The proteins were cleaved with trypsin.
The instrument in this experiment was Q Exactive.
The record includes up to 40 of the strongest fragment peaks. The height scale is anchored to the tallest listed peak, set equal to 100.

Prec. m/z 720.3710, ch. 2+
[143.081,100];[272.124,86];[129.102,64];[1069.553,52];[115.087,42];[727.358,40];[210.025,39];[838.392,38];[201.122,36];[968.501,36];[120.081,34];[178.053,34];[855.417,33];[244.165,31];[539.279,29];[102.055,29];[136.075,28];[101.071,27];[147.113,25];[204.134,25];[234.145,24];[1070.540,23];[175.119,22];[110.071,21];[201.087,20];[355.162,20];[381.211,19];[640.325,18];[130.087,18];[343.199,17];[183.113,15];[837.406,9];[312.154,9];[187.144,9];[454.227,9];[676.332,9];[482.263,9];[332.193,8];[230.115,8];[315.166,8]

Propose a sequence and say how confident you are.
AAEVTIQSTGTFSK (0.99)

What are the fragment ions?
{"b2": 143.081, "b3": 272.124, "y1-H2O": 129.102, "y10": 1069.553, "a2": 115.087, "y7": 727.358, "y8-NH3": 838.392, "int. VT": 201.122, "y9": 968.501, "F immonium": 120.081, "y8": 855.417, "y5": 539.279, "E immonium": 102.055, "Q immonium": 101.071, "y1": 147.113, "y2": 234.145, "int. AE": 201.087, "y3": 381.211, "y6": 640.325, "y1-NH3": 130.087, "int. TIQ": 343.199, "int. VT-H2O": 183.113, "y8-H2O": 837.406, "b5-H2O": 454.227, "y13-NH3++": 676.332, "y4": 482.263}